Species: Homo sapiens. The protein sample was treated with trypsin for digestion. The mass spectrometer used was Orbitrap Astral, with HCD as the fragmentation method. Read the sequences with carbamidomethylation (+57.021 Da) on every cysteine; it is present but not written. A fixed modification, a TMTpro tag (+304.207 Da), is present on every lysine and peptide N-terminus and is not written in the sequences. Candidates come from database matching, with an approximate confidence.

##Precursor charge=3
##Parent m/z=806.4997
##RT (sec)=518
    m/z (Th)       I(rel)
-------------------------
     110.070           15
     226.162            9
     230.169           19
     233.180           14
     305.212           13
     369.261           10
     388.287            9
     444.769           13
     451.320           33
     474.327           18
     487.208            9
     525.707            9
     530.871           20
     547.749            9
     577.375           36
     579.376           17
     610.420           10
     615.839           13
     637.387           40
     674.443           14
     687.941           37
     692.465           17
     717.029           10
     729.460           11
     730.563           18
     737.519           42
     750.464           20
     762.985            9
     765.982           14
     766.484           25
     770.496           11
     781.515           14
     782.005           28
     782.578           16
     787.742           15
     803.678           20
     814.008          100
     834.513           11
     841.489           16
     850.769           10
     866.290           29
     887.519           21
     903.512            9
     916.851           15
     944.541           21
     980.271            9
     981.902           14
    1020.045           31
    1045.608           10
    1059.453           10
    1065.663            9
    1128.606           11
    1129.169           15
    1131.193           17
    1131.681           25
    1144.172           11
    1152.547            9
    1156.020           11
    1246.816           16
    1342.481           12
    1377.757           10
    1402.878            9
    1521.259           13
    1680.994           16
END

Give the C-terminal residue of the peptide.
K = lysine.

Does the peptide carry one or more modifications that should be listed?
No modifications to list.

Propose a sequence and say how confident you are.
  KPLLWQVGHLGEK: 0.99

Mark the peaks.
110.070: immonium H, 226.162: y1^2+, 305.212: whole tag, 369.261: b1^2+, 451.320: y1, 474.327: b3^2+, 530.871: b4^2+, 637.387: y3, 687.941: b6^2+, 737.519: b1, 750.464: y4, 765.982: b8^2+, 766.484: b8^2+ isotope, 834.513: b9^2+, 887.519: y5, 944.541: y6, 1246.816: b5, 1680.994: y12

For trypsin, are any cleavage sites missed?
Zero missed sites.

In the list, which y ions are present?
y1, y3, y4, y5, y6 and y12.

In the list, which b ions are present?
b1, b3, b4, b5, b6, b8 and b9.